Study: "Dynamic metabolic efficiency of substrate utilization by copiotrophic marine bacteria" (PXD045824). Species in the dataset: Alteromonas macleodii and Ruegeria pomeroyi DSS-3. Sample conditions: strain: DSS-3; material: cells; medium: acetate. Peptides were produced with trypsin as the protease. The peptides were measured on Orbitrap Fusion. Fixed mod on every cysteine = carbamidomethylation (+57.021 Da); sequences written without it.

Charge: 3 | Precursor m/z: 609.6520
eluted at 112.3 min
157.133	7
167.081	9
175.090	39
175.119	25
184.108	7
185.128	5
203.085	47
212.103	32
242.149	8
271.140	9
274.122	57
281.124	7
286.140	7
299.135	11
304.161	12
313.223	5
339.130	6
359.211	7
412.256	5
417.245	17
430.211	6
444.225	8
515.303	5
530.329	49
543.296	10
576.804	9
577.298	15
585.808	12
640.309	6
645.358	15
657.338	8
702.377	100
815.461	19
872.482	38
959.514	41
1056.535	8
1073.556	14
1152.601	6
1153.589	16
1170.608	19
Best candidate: MAALGVNPNSGLGDLLER 99%
Modified residues: none
Molecular formula: C77H131N23O26S
Calculated mass: 1825.9356 Da
Mass error: -0.8 ppm
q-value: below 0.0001
Source protein: Isocitrate dehydrogenase [NADP] (icd, Q5LKR6)
Location: 291-308
Neutral mass: 1825.934 Da
Order taken from the database: M1-A2, L4-G5
Peaks accounted for:
175.119 → y1
304.161 → y2
417.245 → y3
530.329 → y4
645.358 → y5
702.377 → y6
815.461 → y7
872.482 → y8
959.514 → y9
1073.556 → y10
1170.608 → y11
585.808 → y11 2+
203.085 → b2
274.122 → b3
444.225 → b5
543.296 → b6
657.338 → b7
1056.535 → y10-NH3
1152.601 → y11-H2O
1153.589 → y11-NH3
576.804 → y11-H2O 2+
577.298 → y11-NH3 2+
640.309 → b7-NH3
175.090 → a2
515.303 → a6
157.133 → int(AL-CO)
184.108 → int(NP-CO)
185.128 → int(AL)
212.103 → int(NP)
242.149 → int(ALG)
271.140 → int(GVN)
281.124 → int(PNS-H2O)
286.140 → int(LGD)
299.135 → int(PNS)